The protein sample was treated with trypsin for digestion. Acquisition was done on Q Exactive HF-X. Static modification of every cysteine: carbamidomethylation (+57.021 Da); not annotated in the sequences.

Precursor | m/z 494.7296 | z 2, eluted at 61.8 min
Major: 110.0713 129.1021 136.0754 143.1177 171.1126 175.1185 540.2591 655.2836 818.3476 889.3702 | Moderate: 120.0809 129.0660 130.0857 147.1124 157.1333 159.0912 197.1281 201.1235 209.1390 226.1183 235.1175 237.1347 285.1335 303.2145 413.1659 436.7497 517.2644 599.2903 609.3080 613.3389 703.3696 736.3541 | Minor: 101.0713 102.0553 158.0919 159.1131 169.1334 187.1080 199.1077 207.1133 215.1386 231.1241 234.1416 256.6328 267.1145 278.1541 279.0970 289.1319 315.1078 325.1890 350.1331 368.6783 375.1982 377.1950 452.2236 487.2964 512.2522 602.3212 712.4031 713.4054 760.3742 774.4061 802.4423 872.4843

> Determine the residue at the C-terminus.
Arginine, symbol R.

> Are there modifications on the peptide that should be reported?
None to report.

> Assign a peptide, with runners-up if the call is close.
VAYDYAMR
Probability correct: 99%

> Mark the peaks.
136.0754  imm Y
143.1177  a2
158.0919  y1-NH3
171.1126  b2
175.1185  y1
289.1319  y2-NH3
350.1331  int(AYD)
377.1950  y3
540.2591  y4
655.2836  y5
818.3476  y6